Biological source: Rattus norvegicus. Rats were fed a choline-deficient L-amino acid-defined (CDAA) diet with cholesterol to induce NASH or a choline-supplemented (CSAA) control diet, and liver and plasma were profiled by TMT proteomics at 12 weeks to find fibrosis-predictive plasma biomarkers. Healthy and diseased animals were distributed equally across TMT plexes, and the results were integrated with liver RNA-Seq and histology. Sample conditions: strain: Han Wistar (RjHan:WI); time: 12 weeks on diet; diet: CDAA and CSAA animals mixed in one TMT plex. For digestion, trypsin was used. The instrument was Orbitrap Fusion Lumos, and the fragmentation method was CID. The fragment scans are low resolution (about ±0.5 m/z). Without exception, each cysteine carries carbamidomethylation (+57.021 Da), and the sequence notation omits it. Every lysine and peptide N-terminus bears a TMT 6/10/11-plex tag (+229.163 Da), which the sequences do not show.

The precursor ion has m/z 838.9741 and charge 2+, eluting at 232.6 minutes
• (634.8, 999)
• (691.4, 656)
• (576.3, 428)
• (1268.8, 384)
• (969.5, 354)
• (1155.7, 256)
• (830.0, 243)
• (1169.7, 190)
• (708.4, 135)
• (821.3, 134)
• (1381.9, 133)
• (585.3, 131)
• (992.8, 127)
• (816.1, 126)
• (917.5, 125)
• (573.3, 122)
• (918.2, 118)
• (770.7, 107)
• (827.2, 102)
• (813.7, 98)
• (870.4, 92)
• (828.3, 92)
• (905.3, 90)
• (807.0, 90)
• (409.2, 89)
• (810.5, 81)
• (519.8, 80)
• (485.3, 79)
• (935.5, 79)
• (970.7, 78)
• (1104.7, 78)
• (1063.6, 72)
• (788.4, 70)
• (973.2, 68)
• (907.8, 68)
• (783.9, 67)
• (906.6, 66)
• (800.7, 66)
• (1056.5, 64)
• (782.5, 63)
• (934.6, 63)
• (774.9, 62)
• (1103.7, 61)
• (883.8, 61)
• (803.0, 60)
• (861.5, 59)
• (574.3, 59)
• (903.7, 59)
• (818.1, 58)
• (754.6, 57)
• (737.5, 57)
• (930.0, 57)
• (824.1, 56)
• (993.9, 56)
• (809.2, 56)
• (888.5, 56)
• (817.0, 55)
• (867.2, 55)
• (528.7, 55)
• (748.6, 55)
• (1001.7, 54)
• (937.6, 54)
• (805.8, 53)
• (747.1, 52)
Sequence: no confident match